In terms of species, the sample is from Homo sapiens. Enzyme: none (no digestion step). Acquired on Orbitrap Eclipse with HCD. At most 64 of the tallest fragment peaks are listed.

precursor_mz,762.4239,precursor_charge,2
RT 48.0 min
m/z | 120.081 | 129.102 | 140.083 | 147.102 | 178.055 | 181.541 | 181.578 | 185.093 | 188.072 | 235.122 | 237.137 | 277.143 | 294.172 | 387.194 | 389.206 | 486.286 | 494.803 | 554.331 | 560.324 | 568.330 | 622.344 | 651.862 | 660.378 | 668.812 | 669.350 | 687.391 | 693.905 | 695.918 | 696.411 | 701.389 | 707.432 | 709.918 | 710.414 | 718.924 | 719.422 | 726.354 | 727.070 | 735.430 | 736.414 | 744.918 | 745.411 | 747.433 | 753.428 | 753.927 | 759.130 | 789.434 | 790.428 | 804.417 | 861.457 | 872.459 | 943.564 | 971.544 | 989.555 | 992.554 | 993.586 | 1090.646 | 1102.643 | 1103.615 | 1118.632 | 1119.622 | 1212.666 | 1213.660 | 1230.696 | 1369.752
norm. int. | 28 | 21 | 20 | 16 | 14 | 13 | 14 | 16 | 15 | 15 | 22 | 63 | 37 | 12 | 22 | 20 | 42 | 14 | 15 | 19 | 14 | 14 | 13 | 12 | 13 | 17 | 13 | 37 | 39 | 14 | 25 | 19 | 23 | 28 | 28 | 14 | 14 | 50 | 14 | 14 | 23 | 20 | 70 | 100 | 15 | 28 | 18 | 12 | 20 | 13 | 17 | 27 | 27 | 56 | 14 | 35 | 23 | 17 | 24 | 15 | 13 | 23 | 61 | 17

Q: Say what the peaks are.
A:
  389.206 y_4
  789.434 y_7 +PRF
  989.555 y_9 +SL
  1102.643 y_10 +L
  1230.696 y_11 +Q
  693.905 y_12(2+) +R
  294.172 b_2 +HR
  622.344 b_5 +QLS
  735.430 b_6 +L
  494.803 b_8(2+) +PR
  568.330 b_9(2+) +F
  660.378 b_11(2+) +PS
  709.918 b_12(2+) +V
  1212.666 y_11-H2O
  1213.660 y_11-NH3
  1369.752 y_12-NH3
  277.143 b_2-NH3
  971.544 b_8-NH3
  486.286 b_8-NH3(2+)
  1118.632 b_9-NH3
  651.862 b_11-NH3(2+)
  701.389 b_12-NH3(2+)
  753.428 parent-H2O(2+)
  753.927 parent-NH3(2+)
  185.093 int. PS
  120.081 Imm-F
  710.414 b_12(2+) iso1

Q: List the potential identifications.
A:
  HRQLSLPRFPSVS [99%]

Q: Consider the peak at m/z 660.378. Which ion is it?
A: m/z 660.378 = b_11(2+); the first 11 residues (HRQLSLPRFPS), charge 2+.

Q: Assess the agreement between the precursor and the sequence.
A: The m/z calculates to 762.4257, so the error is -2.4 ppm.